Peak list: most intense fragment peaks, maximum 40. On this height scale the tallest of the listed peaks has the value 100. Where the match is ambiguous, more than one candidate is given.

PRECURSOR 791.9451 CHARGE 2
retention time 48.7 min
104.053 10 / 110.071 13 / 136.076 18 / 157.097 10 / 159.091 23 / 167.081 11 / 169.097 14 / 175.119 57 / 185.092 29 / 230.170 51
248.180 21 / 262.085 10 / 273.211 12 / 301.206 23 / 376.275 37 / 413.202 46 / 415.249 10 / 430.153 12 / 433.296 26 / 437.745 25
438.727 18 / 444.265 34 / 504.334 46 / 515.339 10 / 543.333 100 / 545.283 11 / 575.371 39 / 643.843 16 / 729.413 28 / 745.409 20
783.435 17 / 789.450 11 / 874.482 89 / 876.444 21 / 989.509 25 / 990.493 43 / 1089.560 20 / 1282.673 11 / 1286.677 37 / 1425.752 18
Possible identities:
1) [TMT6plex]-ANFGLGLTYLER, 90%
Calculated monoisotopic mass: 1581.8718 Da
Precursor error: +2.4 ppm
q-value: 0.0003
Protein: Tetratricopeptide repeat protein (DQK91_20635, A0A6P1ZCB6)
Observed mass: 1581.876 Da
Annotated peaks:
104.053 10 (unknown) / 110.071 13 (unknown) / 136.076 18 (Imm-Y) / 157.097 10 (unknown) / 159.091 23 (unknown) / 167.081 11 (unknown) / 169.097 14 (unknown) / 175.119 57 (y1) / 185.092 29 (unknown) / 230.170 51 (whole tag)
248.180 21 (unknown) / 262.085 10 (unknown) / 273.211 12 (a1) / 301.206 23 (b1) / 376.275 37 (unknown) / 413.202 46 (unknown) / 415.249 10 (b2) / 430.153 12 (unknown) / 433.296 26 (unknown) / 437.745 25 (unknown)
438.727 18 (unknown) / 444.265 34 (unknown) / 504.334 46 (unknown) / 515.339 10 (unknown) / 543.333 100 (unknown) / 545.283 11 (unknown) / 575.371 39 (unknown) / 643.843 16 (unknown) / 729.413 28 (unknown) / 745.409 20 (unknown)
783.435 17 (precursor-NH3++) / 789.450 11 (b6) / 874.482 89 (unknown) / 876.444 21 (unknown) / 989.509 25 (unknown) / 990.493 43 (unknown) / 1089.560 20 (unknown) / 1282.673 11 (y11) / 1286.677 37 (unknown) / 1425.752 18 (unknown)
Further peaks fit a co-eluting peptide: [TMT6plex]-DVVWM[Oxidation]NVPSIDPSDAQK[TMT6plex] (3+), giving 376.275: y1, 444.265: b2, 504.334: y2, 543.333: b3, 575.371: y3, 729.413: b4, 874.482: y6, 876.444: b5, 989.509: y7, 990.493: b6, 1089.560: b7, 1286.677: y10

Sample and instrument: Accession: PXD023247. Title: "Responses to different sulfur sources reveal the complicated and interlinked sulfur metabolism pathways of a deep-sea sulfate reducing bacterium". Organism: Oceanidesulfovibrio marinus. The sample: run type: fraction series; strain: CS1; material: cells. The sample was digested using trypsin. Acquired on Q Exactive Plus with HCD.